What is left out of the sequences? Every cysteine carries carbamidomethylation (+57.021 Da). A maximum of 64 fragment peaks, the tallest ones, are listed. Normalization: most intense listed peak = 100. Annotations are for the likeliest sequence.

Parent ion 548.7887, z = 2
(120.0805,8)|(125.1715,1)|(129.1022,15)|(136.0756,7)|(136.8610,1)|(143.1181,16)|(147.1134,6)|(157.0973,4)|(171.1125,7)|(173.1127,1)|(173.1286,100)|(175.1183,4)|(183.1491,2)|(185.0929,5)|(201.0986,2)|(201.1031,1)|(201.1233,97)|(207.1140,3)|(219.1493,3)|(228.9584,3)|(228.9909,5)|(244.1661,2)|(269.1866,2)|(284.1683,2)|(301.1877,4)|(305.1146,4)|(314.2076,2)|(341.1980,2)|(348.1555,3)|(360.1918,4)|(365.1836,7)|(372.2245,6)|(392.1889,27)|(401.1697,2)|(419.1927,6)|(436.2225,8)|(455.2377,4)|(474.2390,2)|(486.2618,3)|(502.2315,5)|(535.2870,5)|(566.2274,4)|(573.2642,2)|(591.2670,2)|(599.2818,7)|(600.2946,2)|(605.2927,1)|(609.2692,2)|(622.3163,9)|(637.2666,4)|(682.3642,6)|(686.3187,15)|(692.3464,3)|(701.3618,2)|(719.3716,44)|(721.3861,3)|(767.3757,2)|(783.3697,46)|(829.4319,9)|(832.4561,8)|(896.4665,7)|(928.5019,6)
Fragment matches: y1 = 147.1134 | y3 = 365.1836 | y4 = 436.2225 | y5 = 599.2818 | y6 = 686.3187 | y7 = 783.3697 | y7(2+) = 392.1889 | b2 = 201.1233 | b3 = 314.2076 | y1-18 = 129.1022 | y3-64 = 301.1877 | y3-17 = 348.1555 | y4-64 = 372.2245 | y4-17 = 419.1927 | y5-64 = 535.2870 | y6-64 = 622.3163 | y7-64 = 719.3716 | y7-64(2+) = 360.1918 | y8-64 = 832.4561 | a2 = 173.1286 | internal PS-28 = 157.0973 | internal PS = 185.0929 | internal PSYAM[Oxidation] = 566.2274 | internal PSYAM[Oxidation]A = 637.2666 | imm Y = 136.0756
Best candidate: TVIPSYAM[Oxidation]AK
Confidence: secure
Mass error: -0.5 ppm; Matched intensity: 77%; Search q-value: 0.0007; Observed mass: 1095.563 Da; Residues the ladder does not order: T1-V2, M8-A9

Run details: Sample conditions: organism: Metallosphaera javensis; material: whole cells; treatment: none (host monoculture). Enzymatic digestion was performed using trypsin. Which instrument and fragmentation? Orbitrap Exploris 480 and HCD.